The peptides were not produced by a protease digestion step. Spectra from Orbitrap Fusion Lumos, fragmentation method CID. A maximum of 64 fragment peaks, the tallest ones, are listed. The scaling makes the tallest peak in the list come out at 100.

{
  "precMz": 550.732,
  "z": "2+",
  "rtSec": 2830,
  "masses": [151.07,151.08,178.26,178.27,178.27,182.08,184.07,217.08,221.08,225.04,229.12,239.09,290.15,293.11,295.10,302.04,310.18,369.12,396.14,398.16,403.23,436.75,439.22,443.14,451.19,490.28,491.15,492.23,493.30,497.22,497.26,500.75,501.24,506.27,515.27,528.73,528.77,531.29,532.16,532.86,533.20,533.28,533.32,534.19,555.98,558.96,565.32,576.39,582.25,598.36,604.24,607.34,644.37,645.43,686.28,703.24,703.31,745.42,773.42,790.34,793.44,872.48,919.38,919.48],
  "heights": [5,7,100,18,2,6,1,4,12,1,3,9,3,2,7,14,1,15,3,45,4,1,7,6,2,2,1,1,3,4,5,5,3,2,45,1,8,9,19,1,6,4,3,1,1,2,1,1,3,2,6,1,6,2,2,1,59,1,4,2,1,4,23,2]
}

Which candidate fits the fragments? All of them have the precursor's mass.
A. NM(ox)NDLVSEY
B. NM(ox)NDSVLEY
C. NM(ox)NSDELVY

Option A. The matched b and y ions number 8 for A, 4 for B and 2 for C.

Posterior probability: 99%
Peaks accounted for:
- y1, 182.08
- y3, 398.16
- y4, 497.22
- b4, 491.15
- b5, 604.24
- b6, 703.31
- b7, 790.34
- b8, 919.38
- y2-H2O, 293.11
- b6-NH3, 686.28